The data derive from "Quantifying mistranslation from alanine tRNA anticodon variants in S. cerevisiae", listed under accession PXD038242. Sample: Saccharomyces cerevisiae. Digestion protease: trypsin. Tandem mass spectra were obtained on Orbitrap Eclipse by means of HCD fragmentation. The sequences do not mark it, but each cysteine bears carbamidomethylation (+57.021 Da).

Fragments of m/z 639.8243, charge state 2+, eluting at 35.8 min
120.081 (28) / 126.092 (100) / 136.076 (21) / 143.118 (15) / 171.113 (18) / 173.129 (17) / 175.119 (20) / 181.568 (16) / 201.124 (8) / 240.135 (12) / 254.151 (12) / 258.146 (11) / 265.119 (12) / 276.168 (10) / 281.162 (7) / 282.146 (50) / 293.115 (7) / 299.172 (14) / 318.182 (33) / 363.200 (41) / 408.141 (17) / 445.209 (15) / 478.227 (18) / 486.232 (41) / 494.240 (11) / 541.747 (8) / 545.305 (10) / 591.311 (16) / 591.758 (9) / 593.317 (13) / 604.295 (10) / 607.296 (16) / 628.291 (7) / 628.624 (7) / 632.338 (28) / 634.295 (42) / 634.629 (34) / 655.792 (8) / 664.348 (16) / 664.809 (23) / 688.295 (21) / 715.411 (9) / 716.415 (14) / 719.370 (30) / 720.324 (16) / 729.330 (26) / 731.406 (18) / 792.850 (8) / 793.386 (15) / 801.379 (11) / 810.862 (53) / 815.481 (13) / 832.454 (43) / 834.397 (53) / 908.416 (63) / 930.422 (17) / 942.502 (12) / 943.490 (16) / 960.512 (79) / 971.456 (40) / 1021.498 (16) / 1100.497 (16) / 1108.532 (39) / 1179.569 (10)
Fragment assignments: 175.119 = y1 +R; 276.168 = y2 +T; 363.200 = y3 +S; 494.240 = y4 +M; 664.348 = y5 +K[+42.0106]; 793.386 = y6 +E; 908.416 = y7 +D; 1021.498 = y8 +I; 1108.532 = y9 +S; 1179.569 = y10 +A; 171.113 = b2 +VA; 258.146 = b3 +S; 240.135 = b3-H2O; 143.118 = a2; 126.092 = Imm-K(ac)-NH3
Peptide: VASIDEK[+42.0106]MSTR - 0.99
Formula: C52H91N15O20S
Theoretical neutral mass: 1277.6286 Da
Precursor error: +4.3 ppm
Matched intensity: 28%
Backbone bonds with an ion: 10 of 10
From protein: 5-methyltetrahydropteroyltriglutamate--homocysteine methyltransferase (MET6, P05694)
Protein positions: 409-419
Measured neutral mass: 1277.634 Da